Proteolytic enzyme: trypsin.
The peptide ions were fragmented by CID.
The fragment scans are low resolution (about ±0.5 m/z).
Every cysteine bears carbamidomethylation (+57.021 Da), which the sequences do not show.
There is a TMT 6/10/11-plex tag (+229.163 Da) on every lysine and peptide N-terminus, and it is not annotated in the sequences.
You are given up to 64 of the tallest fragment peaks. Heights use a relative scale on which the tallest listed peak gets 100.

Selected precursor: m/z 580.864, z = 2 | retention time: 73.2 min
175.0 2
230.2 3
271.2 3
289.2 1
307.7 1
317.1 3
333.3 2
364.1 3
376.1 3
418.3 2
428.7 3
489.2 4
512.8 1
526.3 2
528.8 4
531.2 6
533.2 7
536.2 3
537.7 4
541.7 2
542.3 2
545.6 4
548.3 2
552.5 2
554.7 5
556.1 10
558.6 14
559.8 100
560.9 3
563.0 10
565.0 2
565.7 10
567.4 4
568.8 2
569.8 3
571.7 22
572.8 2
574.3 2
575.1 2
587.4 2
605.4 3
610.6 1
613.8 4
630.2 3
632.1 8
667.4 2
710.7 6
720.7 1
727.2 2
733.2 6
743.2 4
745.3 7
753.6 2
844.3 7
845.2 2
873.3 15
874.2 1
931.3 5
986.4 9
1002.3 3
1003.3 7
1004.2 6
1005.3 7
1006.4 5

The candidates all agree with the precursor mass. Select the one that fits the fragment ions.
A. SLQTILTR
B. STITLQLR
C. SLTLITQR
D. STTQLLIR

(B)

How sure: confident, 99%
Peak labels: 317.1 -> b(1); 531.2 -> b(3); 571.7 -> precursor-H2O^2; 630.2 -> y(5); 632.1 -> b(4); 727.2 -> b(5)-H2O; 743.2 -> y(6); 745.3 -> b(5); 844.3 -> y(7); 845.2 -> y(7) 13C; 873.3 -> b(6); 874.2 -> b(6) 13C; 986.4 -> b(7)